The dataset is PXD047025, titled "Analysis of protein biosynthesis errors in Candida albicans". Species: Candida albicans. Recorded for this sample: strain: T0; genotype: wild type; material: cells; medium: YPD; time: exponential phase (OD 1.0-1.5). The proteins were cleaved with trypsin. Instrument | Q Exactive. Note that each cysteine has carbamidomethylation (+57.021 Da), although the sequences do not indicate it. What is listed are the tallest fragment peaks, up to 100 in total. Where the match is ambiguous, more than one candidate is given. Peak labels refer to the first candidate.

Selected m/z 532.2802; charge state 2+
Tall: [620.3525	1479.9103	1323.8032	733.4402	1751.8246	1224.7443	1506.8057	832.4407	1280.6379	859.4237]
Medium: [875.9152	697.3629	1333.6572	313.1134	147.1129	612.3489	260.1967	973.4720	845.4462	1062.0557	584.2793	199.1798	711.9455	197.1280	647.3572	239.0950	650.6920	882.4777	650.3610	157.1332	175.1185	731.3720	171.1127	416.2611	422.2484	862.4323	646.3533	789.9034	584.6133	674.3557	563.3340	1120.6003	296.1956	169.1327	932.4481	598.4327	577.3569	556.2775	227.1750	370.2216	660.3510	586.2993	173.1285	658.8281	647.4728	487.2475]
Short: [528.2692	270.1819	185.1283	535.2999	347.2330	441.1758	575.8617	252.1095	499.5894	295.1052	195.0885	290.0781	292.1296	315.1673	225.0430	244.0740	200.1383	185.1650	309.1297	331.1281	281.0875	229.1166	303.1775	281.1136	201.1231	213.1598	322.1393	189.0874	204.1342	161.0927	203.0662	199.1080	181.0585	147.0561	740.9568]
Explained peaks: 175.1185 -> y1 | 203.0662 -> b2 | 303.1775 -> y2 | 313.1134 -> b3-H2O | 331.1281 -> b3 | 416.2611 -> y3 | 563.3340 -> y4 | 620.3525 -> y5 | 733.4402 -> y6
Candidates, best first:
#1 DSQIGFLQR (near certain, 99%)
Modified residues: none
Molecular formula: C46H74N14O15
Calculated mass: 1062.5458 Da
Mass error: +0.0 ppm
Share of listed intensity explained: 20%
Protein: FAD synthase (FAD1, A0A1D8PED9)
Organism: Candida albicans
Likely co-fragmented peptide: TSGNYVIIIGHNPDENKTR/4 at m/z 532.77, with 189.0874 -> b2 | 859.4237 -> y7 | 973.4720 -> y8 | 1280.6379 -> y11 | 1506.8057 -> y13